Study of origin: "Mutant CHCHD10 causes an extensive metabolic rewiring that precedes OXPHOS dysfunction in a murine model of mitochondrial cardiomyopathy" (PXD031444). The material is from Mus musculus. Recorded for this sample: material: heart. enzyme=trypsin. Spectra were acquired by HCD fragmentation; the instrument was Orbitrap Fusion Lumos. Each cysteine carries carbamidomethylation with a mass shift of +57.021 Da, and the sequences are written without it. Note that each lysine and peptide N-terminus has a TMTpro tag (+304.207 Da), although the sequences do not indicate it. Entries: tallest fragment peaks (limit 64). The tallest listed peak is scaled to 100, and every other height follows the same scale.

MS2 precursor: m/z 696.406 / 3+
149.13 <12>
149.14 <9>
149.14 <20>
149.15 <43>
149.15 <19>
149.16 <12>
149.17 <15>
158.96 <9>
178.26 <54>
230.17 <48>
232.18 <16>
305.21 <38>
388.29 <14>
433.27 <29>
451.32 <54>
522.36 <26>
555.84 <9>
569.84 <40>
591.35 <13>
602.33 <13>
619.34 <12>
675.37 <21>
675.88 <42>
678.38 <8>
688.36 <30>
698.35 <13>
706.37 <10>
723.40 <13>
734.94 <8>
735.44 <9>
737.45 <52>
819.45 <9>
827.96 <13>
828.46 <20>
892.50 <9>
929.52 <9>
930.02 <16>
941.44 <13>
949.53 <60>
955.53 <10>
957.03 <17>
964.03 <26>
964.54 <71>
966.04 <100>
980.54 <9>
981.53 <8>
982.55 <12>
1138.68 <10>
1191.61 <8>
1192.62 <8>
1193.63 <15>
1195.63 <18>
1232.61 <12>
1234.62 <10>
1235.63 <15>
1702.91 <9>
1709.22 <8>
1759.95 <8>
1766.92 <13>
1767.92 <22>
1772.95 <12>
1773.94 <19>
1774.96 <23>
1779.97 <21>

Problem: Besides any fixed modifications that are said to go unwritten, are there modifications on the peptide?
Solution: No modifications to list.

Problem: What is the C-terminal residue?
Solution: Lysine (K)

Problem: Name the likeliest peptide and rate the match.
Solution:
- QGESKPDSQAK: 99%

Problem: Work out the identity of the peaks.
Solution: 949.53 -> y6; 451.32 -> y1; 737.45 -> y4; 675.88 -> b7++; 569.84 -> b5++; 305.21 -> cleaved tag; 688.36 -> b4-H2O; 433.27 -> b1; 522.36 -> y2; 828.46 -> y10++ 13C; 827.96 -> y10++; 619.34 -> b3; 1138.68 -> b5; 706.37 -> b4; 735.44 -> y8++ 13C; 819.45 -> y10-NH3++; 734.94 -> y8++; 678.38 -> a4